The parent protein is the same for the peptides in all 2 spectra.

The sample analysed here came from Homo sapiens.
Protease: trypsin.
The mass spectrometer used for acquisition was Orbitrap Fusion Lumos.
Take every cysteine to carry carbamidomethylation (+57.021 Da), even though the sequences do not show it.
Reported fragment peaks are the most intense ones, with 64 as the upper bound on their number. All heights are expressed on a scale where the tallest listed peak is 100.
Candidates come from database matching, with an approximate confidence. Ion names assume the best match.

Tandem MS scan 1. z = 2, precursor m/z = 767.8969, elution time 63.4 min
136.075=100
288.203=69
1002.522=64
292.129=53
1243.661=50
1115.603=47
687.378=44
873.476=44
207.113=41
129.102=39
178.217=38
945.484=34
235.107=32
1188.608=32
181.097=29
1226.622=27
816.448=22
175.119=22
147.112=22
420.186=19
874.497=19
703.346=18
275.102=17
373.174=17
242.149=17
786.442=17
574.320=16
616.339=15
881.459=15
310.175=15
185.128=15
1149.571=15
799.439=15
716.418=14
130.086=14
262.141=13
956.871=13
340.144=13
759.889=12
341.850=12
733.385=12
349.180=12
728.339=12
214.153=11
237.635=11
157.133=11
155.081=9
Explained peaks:
ion	m/z
y1 +R	175.119
y2 +I	288.203
y5 +VND	616.339
y6 +A	687.378
y7 +V	786.442
y8 +S	873.476
y9 +E	1002.522
y10 +L	1115.603
y11 +Q	1243.661
b2 +YQ	292.129
b3 +Q	420.186
y11-17	1226.622
b2-17	275.102
internal-QL-28	214.153
internal-QL	242.149
imm(Y)	136.075
Ranking:
- YQQLESVAVNDIR - very high
Another precursor seems to contribute: AYIDKEIEALQDK [z=2] - y1 147.112, b2 235.107, y2 262.141, y5 574.320, y7 816.448, y8 945.484, y10 1188.608

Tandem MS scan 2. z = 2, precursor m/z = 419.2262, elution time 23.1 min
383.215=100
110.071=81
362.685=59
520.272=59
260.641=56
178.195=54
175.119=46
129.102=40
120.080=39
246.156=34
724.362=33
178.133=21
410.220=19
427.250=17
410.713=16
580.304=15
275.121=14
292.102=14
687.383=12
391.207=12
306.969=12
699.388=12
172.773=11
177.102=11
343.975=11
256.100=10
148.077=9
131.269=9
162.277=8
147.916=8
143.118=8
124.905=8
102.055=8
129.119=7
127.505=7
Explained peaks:
ion	m/z
y1 +R	175.119
y2 +A	246.156
y3 +H	383.215
y4 +H	520.272
y4^2+	260.641
y6 +GF	724.362
y6^2+	362.685
a2	143.118
precursor-18^2+	410.220
precursor-17^2+	410.713
imm(H)	110.071
imm(F)	120.080
Ranking:
- LGFHHAR - very high

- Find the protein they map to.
  Bridge-like lipid transfer protein family member 1 (BLTP1, Q2LD37).